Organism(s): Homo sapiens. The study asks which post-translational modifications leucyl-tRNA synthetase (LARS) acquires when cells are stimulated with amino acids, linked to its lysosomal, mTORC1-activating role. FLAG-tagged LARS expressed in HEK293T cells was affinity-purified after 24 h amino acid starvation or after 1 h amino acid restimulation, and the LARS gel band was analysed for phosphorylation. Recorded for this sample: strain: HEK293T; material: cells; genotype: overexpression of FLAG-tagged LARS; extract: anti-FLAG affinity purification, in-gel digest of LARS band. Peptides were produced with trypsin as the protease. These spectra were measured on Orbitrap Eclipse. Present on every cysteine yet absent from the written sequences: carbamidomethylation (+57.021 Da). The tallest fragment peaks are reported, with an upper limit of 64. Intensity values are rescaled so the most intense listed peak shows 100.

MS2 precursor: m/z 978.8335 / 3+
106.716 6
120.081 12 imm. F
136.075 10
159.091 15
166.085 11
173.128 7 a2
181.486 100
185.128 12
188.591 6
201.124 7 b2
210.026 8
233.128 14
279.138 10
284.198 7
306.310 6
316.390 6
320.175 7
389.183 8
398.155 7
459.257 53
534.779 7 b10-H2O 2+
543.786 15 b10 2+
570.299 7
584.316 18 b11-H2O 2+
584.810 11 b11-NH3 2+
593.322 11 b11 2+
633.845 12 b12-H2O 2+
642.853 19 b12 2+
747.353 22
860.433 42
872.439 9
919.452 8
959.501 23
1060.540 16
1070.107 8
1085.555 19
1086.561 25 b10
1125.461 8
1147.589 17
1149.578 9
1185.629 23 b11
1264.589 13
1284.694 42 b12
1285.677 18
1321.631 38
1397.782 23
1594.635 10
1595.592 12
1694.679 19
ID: SLGVQVCRVSVVPDEVATIAAEVTSFSN
P(correct): 0.60